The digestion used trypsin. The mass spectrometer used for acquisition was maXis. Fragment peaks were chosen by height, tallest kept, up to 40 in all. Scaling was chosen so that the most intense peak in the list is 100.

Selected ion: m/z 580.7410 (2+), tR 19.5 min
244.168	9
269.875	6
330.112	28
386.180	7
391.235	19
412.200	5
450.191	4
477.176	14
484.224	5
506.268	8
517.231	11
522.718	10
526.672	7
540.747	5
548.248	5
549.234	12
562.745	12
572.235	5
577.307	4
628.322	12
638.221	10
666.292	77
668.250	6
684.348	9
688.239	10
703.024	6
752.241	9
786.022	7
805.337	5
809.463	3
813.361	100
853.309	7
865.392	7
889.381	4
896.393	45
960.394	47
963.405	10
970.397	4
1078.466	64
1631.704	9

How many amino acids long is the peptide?
9 residues.

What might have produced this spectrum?
EAM[Oxidation]FC[Carbamidomethyl]DFPK (99%)

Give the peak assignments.
244.168 y2
330.112 b3-H2O
391.235 y3
477.176 b4-H2O
506.268 y4
572.235 precursor-NH3^2
666.292 y5
752.241 b6-H2O
813.361 y6
896.393 y7-CH4SO
960.394 y7